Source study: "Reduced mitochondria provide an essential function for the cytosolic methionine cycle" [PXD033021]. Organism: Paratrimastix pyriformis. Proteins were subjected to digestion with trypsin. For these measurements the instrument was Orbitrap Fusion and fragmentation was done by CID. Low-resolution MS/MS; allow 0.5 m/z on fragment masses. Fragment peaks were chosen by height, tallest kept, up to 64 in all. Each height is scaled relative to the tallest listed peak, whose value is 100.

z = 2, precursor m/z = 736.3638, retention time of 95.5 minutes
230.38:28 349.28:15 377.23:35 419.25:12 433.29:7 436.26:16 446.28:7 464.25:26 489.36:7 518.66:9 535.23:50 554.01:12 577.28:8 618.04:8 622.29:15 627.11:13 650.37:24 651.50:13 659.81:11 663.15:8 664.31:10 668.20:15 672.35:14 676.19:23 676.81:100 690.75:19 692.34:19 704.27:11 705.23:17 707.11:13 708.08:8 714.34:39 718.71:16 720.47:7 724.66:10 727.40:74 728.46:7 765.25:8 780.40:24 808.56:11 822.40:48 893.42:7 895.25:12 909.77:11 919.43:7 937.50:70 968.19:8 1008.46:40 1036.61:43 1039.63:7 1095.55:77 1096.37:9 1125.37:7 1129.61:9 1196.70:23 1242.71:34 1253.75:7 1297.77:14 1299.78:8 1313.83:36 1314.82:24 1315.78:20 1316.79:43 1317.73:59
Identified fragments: y4 535.23; y5 664.31; y6 765.25; y7 822.40; y8 1008.46; y9 1095.55; b1 377.23; b2 464.25; b3 650.37; b5 808.56; b6 937.50; b7 1036.61; b8 1196.70; b9 1297.77; y3-NH3 419.25; b2-H2O 446.28; b6-H2O 919.43; a1 349.28; a3 622.29; a5 780.40; y3 or a2 436.26; prec-H2O(2+) 727.40; b3 isotope 651.50; y9 isotope 1096.37
Likeliest peptide: (+229.16)-FSWGTEVC(+57.02)TR
Est. probability: 99%
Other contenders: none
Chemical formula: C62[13C]4H99N16[15N]O19S
Precursor error: +0.1 ppm
Backbone bonds with an ion: 9 of 9
Protein's organism: Paratrimastix pyriformis
Residues the ladder does not order: none